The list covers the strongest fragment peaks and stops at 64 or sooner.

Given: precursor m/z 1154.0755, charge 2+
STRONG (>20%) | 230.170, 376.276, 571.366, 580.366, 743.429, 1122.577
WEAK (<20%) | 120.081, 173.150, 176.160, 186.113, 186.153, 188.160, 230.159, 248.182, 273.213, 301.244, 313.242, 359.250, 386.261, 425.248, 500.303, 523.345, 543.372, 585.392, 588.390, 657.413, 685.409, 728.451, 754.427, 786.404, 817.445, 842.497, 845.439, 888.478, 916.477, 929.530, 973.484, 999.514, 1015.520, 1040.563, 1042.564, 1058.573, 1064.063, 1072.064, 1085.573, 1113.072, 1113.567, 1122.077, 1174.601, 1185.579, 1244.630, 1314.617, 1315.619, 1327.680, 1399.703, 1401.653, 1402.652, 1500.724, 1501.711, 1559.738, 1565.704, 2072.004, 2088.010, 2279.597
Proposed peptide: (tmt)-IK(succ)NC(cam)AM(ox)ADESVYGFK(tmt)
Confidence in the match: probable
Mods: a TMT 6/10/11-plex tag on the N-terminus, succinylation on K2, carbamidomethylation on C4, oxidation on M6 and a TMT 6/10/11-plex tag on K15
Chemical formula: C95[13C]8H161N21[15N]2O32S2
Precursor mass error: +1.6 ppm
Matched intensity: 81%
Bonds covered: 12 of 14
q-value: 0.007
Residues whose order the peaks leave open: I1-K2, A7-D8
Identified fragments: 376.276 -> y1, 523.345 -> y2, 580.366 -> y3, 743.429 -> y4, 842.497 -> y5, 929.530 -> y6, 1058.573 -> y7, 1244.630 -> y9, 571.366 -> b2, 685.409 -> b3, 845.439 -> b4, 916.477 -> b5, 359.250 -> y1-NH3, 1040.563 -> y7-H2O, 1327.680 -> y10-CH4SO, 999.514 -> b6-CH4SO, 1185.579 -> b8-CH4SO, 1314.617 -> b9-CH4SO, 1401.653 -> b10-CH4SO, 1500.724 -> b11-CH4SO, 543.372 -> a2, 657.413 -> a3, 817.445 -> a4, 888.478 -> a5, 1122.077 -> parent-CH4SO 2+, 120.081 -> F immonium, 230.170 -> cleaved tag, 1122.577 -> parent-CH4SO 2+ M+1, 1315.619 -> b9-CH4SO M+1

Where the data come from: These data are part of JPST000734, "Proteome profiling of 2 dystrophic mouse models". organism=Mus musculus. Recorded for this sample: strain: C57BL/6 background; material: tibialis anterior muscle; health: mixed: healthy and Duchenne muscular dystrophy models; time: 16 weeks of age; multiplexed genotypes: wild type, mdx, mdx52 (3 mice each); fraction: IEF fraction 26. Peptides were produced with trypsin as the protease. Mass spectrometer Q Exactive, fragmentation HCD.